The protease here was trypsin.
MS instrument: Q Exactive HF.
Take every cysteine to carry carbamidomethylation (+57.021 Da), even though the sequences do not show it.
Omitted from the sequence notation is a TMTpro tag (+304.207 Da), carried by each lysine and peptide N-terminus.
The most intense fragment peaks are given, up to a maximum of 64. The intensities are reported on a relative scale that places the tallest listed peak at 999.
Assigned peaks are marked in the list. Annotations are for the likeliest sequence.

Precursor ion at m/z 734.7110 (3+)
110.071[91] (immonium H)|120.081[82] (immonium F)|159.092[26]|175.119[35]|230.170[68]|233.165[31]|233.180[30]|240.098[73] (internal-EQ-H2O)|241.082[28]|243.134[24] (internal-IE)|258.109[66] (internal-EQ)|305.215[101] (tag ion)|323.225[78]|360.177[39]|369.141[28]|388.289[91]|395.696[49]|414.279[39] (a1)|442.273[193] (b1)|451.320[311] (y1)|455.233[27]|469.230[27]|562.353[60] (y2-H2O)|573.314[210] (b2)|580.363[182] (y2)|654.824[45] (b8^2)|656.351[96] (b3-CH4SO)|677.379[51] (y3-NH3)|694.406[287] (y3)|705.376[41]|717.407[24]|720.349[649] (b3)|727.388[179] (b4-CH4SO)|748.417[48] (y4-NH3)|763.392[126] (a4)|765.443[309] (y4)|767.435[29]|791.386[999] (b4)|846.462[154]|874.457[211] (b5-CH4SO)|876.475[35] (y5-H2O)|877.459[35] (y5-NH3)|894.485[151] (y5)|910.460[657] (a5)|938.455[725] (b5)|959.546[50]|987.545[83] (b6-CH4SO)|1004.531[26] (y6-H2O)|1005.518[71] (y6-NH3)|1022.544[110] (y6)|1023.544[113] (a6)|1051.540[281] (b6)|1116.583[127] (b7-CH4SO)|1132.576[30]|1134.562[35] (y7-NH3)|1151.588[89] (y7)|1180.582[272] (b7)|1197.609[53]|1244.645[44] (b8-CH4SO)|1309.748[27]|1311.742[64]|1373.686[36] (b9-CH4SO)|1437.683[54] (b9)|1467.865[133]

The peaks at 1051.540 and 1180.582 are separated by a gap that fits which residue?
The gap comes to 129.042. The residue that fits is glutamate (E), residue mass 129.043.

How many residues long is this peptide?
Residues: 13.

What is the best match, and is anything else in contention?
1) HMM(+15.99)AFIEQEANEK (prob. 0.95)

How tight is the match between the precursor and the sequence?
The deviation from the calculated m/z of 734.7108 is +0.3 ppm.

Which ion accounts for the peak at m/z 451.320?
Ion y1 is the peak at m/z 451.320: the last residue (K), charge 1+.